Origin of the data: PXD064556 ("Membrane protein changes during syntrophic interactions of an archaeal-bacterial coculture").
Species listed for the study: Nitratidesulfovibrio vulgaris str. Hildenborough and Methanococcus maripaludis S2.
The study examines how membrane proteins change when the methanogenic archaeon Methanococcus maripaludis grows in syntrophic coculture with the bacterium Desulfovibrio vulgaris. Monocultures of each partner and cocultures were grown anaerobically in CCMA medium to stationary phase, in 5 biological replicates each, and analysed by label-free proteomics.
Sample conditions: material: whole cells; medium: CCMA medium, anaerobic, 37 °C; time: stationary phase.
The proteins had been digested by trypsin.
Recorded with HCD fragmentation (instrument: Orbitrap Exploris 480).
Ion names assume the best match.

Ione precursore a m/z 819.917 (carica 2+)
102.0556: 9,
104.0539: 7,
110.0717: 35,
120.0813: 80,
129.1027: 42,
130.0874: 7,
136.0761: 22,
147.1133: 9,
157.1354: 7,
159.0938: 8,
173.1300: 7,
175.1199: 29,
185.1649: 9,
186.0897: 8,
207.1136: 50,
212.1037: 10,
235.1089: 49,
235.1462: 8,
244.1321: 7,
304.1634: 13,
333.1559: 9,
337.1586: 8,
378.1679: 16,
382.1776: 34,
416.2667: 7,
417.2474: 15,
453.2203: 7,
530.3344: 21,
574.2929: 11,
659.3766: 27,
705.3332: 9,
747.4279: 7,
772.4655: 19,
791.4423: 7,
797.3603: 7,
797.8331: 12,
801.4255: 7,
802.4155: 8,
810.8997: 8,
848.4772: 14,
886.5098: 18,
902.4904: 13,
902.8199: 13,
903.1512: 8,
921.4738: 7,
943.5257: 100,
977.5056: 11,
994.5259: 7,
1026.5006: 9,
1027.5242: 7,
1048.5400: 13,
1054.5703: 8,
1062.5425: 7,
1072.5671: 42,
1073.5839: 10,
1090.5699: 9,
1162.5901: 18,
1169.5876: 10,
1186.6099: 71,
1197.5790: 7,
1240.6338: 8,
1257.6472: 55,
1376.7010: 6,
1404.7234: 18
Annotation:
* 175.12 = y1
* 304.16 = y2
* 417.25 = y3
* 530.33 = y4
* 659.38 = y5
* 772.47 = y6
* 886.51 = y7
* 943.53 = y8
* 1072.57 = y9
* 1186.61 = y10
* 1257.65 = y11
* 1404.72 = y12
* 235.11 = b2
* 382.18 = b3
* 453.22 = b4
* 1054.57 = y9-H2O
* 1169.59 = y10-NH3
* 1240.63 = y11-NH3
* 207.11 = a2
* 810.90 = prec-H2O++
* 186.09 = internal AN
* 333.16 = internal FAN
* 102.06 = imm E
* 120.08 = imm F
Candidates, best first:
1. SFFANEGNLELLER (very high)
Intensity explained: 62% | Cleavages seen: 12 of 13 | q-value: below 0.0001 | Protein's organism: Nitratidesulfovibrio vulgaris